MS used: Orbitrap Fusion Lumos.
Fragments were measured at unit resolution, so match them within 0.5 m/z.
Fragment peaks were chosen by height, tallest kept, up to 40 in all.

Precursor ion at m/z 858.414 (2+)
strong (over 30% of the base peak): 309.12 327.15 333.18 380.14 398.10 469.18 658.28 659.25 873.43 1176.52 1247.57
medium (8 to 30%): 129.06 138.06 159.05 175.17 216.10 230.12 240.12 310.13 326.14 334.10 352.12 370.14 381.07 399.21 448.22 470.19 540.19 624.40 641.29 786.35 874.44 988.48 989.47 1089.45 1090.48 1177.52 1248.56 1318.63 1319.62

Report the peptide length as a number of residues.
17 residues long.

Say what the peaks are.
175.17 y1 +R, 333.18 y3 +AS, 448.22 y4 +D, 658.28 y6 +PI, 786.35 y7 +K, 873.43 y8 +S, 988.48 y9 +D, 1089.45 y10 +T, 1176.52 y11 +S, 1247.57 y12 +A, 624.40 y12^2+, 1318.63 y13 +A, 240.12 b2 +(-nh3)-QQ, 327.15 b3 +S, 398.10 b4 +A, 469.18 b5 +A, 540.19 b6 +A, 641.29 y6-17, 309.12 b3-18, 380.14 b4-18, 370.14 a4, 399.21 b4 iso1, 470.19 b5 iso1, 659.25 y6 iso1, 874.44 y8 iso1, 989.47 y9 iso1, 1090.48 y10 iso1, 1177.52 y11 iso1, 1248.56 y12 iso1, 1319.62 y13 iso1

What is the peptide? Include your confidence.
(-nh3)-QQSAAASTDSKPIDASR, 99%

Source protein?
Aminoacyl tRNA synthase complex-interacting multifunctional protein 1 (Aimp1, P31230), residues 136 to 152.

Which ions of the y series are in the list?
y1, y3, y4, y6, y7, y8, y9, y10, y11, y12 and y13.

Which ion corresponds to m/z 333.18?
The ion observed at m/z 333.18 is y3. It represents the last 3 residues (ASR), charge 1+.